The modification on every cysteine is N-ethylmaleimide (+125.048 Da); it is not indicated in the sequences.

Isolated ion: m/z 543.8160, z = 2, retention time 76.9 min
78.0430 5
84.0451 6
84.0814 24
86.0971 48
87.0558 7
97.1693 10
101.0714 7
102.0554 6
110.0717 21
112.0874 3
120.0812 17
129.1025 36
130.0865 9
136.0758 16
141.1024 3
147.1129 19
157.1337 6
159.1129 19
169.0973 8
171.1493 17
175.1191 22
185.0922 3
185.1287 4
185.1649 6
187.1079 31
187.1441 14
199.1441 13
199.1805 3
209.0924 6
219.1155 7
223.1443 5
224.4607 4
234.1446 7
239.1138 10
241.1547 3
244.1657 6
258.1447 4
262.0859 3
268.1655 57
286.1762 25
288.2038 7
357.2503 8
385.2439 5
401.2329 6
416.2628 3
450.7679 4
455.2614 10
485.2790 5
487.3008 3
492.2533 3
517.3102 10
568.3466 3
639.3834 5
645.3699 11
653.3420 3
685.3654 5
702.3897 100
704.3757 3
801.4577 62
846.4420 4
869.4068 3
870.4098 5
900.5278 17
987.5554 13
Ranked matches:
1) VSVVGQTQLR [0.99]
Mods: none
Elemental formula: C46H83N15O15
Calculated monoisotopic mass: 1085.6193 Da
Explained intensity: 62%
Backbone bonds with an ion: 9 of 9
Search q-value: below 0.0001
Source protein: Carboxypeptidase D (svr, P42787)
Species: Drosophila melanogaster
Measured neutral mass: 1085.617 Da
Peak assignments: 175.1191 y1; 288.2038 y2; 416.2628 y3; 517.3102 y4; 645.3699 y5; 702.3897 y6; 801.4577 y7; 401.2329 y7^2; 900.5278 y8; 450.7679 y8^2; 987.5554 y9; 187.1079 b2; 286.1762 b3; 385.2439 b4; 685.3654 y6-NH3; 485.2790 y9-H2O^2; 169.0973 b2-H2O; 268.1655 b3-H2O; 159.1129 a2; 357.2503 a4; 171.1493 internal VV-CO; 199.1441 internal VV; 84.0451 imm. Q-NH3; 86.0971 imm. L/I; 101.0714 imm. Q; 112.0874 imm. R-NH3

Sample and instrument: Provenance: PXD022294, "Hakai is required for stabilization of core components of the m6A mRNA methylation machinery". The biological material was derived from Drosophila melanogaster. Recorded for this sample: strain: S2R+; material: cells; genotype: control knockdown (lacZ dsRNA). Protease: trypsin. Note that the data were acquired on Q Exactive Plus with HCD fragmentation.